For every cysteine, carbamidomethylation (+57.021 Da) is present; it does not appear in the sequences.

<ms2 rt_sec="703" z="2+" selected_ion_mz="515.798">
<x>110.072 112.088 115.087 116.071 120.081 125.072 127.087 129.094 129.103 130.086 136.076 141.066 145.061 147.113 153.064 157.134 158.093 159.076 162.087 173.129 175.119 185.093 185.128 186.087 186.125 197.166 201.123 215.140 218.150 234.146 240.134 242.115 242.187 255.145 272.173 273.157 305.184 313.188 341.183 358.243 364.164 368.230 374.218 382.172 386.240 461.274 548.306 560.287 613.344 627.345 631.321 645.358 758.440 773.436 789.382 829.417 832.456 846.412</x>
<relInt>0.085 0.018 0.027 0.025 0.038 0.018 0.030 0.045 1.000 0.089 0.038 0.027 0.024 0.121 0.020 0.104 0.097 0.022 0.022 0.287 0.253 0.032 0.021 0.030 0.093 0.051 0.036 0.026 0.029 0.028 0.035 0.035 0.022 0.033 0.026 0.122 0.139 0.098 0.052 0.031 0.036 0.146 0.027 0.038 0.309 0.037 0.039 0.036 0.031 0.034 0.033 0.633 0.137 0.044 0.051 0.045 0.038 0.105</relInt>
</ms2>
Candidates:
1) SGKLPSGVSAK: very high, 99%
Mods: none | Formula: C44H79N13O15 | Monoisotopic mass: 1029.5819 Da | Intensity explained: 59% | From protein: RRP12-like protein (RRP12, Q5JTH9) | Protein positions: 4-14 | Protein's organism: Homo sapiens | Order not shown by the fragments: S1-G2
What each peak is: 147.113 [y1] | 218.150 [y2] | 305.184 [y3] | 461.274 [y5] | 548.306 [y6] | 645.358 [y7] | 758.440 [y8] | 145.061 [b2] | 273.157 [b3] | 386.240 [b4] | 627.345 [b7] | 129.103 [y1-H2O] | 130.086 [y1-NH3] | 201.123 [y2-NH3] | 255.145 [b3-H2O] | 368.230 [b4-H2O] | 358.243 [a4] | 242.115 [internal PSG] | 341.183 [internal PSGV]

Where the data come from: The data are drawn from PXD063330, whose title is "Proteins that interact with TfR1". Organism(s): Homo sapiens. Conditions of this sample: material: cell lysate immunoprecipitate; genotype: stable Flag-TfR1 expression; treatment: anti-Flag pull-down (bait Flag-TfR1); extract: anti-Flag immunoprecipitation, gel-excised tryptic digest. Proteins were subjected to digestion with trypsin. Precursors were fragmented using HCD; instrument: Q Exactive.